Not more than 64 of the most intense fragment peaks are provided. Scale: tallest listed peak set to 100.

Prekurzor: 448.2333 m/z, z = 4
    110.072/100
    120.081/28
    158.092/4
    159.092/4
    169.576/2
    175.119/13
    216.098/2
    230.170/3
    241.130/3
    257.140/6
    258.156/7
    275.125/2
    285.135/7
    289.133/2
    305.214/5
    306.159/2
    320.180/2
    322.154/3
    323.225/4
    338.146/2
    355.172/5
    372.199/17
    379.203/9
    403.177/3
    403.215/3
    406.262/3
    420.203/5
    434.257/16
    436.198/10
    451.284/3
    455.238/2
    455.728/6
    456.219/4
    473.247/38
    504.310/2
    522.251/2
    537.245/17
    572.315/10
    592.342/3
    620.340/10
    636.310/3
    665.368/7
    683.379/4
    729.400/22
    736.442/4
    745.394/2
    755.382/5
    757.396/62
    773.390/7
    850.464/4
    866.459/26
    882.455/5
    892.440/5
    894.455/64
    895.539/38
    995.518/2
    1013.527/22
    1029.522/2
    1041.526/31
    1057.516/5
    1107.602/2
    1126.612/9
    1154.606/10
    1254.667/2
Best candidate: [TMTpro]-EWHHFLVTNM[Oxidation]R, 99%
Elemental formula: C75[13C]7H121N21[15N]2O20S
Theoretical neutral mass: 1788.9054 Da
Error: -0.8 ppm
Share of listed intensity explained: 79%
Cleavages seen: 10 of 10
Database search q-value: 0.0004
From protein: Phosphatidylethanolamine-binding protein 1 (PEBP1, A0A9F2RBR8)
Protein positions: 38-48
Stretches of unproven order: none
Matched peaks: imm. H 110.07; imm. F 120.08; y1-NH3 158.09; imm. W 159.09; y1 175.12; int(TN) 216.10; int(HF-CO) 257.14; y2-CH4SO 258.16; int(HH) 275.13; int(HF) 285.14; intact tag 305.21; y2 322.15; y3-CH4SO 372.20; b3^2 379.20; a1 406.26; b1 434.26; y3 436.20; y4-CH4SO 473.25; y4 537.25; y5-CH4SO 572.32; a2 592.34; b2 620.34; y5 636.31; a3 729.40; b3 757.40; a4 866.46; b4 894.46; a5 1013.53; b5 1041.53; a6 1126.61; b6 1154.61

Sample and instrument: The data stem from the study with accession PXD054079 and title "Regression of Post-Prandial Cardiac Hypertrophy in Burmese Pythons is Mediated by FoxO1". The sample was prepared from Python bivittatus. Sample details: material: heart ventricle tissue; mixed: pooled feeding timepoints (TMT multiplex). Digestion of the proteins employed trypsin. Instrument for these spectra: Q Exactive HF-X. Note that fragments of known charge are reported as if singly charged.